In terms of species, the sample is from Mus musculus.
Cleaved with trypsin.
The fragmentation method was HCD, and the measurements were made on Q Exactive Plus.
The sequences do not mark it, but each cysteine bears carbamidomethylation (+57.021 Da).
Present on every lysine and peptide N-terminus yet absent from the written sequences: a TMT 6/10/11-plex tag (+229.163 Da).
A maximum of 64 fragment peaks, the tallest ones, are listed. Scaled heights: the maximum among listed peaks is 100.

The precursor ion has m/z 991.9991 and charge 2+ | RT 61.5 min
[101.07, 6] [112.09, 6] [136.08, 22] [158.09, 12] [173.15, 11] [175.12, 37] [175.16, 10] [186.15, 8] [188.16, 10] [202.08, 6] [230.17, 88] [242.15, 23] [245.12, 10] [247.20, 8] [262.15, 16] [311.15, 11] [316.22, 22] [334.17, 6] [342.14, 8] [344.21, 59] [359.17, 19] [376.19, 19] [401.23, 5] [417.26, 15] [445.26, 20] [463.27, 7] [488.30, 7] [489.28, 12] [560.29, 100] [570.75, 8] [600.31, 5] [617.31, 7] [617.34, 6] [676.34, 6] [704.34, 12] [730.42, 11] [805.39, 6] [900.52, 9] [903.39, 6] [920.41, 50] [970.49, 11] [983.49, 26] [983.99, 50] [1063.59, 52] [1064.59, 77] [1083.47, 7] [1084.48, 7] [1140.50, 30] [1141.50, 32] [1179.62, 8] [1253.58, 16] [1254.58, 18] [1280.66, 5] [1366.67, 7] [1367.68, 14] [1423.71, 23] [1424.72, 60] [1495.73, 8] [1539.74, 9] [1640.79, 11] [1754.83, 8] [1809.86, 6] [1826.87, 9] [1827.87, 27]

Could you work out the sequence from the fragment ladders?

The precursor at m/z 991.9991 with charge 2+ has a neutral mass of 1981.984 Da.

From the C-terminus, the y series, with water plus one proton (19.018) as its origin:
y1 175.12: +156.10 = R
y2 262.15: +87.03 = S
y3 376.19: +114.04 = N
y4 489.28: +113.09 = L/I
y5 617.34: +128.06 = Q
y6 730.42: +113.08 = L/I
y8 900.52: +170.10 = a gap that fits A + V, or G + L/I (order open)
y9 1063.59: +163.07 = Y
y 1423.71: +360.12 = a gap of unknown composition
Subtract the last y ion from the whole peptide (MH+): 559.28 = a gap of unknown composition

b series from the N-terminal end, starting value H+ (1.007):
b1 344.21: +343.20 = N with the terminal +229.16
b2 445.26: +101.05 = T
b3 560.29: +115.03 = D
b4 617.31: +57.02 = G
b5 704.34: +87.03 = S
b6 805.39: +101.05 = T
b7 920.41: +115.02 = D
b8 1083.47: +163.06 = Y
b9 1140.50: +57.03 = G
b10 1253.58: +113.08 = L/I
b11 1366.67: +113.09 = L/I

NTDGSTDYGILQINSR matches; calculated mass 1981.991 Da. Telling L from I takes more than these masses.

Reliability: 99%
Peaks accounted for:
- 560.29: b3
- 230.17: cleaved tag
- 344.21: b1
- 1063.59: y9
- 920.41: b7
- 983.99: p-NH3 2+ isotope
- 175.12: y1
- 1141.50: b9 isotope
- 1140.50: b9
- 983.49: p-NH3 2+
- 1423.71: y13
- 242.15: internal-LQ
- 316.22: a1
- 136.08: Y immonium
- 445.26: b2
- 359.17: y3-NH3
- 376.19: y3
- 1254.58: b10 isotope
- 262.15: y2
- 1253.58: b10
- 417.26: a2
- 158.09: y1-NH3
- 704.34: b5
- 489.28: y4
- 730.42: y6
- 245.12: y2-NH3
- 900.52: y8
- 1084.48: b8 isotope
- 1366.67: b11
- 617.31: b4
- 1083.47: b8
- 202.08: internal-NS
- 112.09: R-NH3 immonium
- 903.39: b7-NH3
- 617.34: y5
- 805.39: b6
- 676.34: a5
- 101.07: Q immonium
- 334.17: internal-YGI
- 600.31: y5-NH3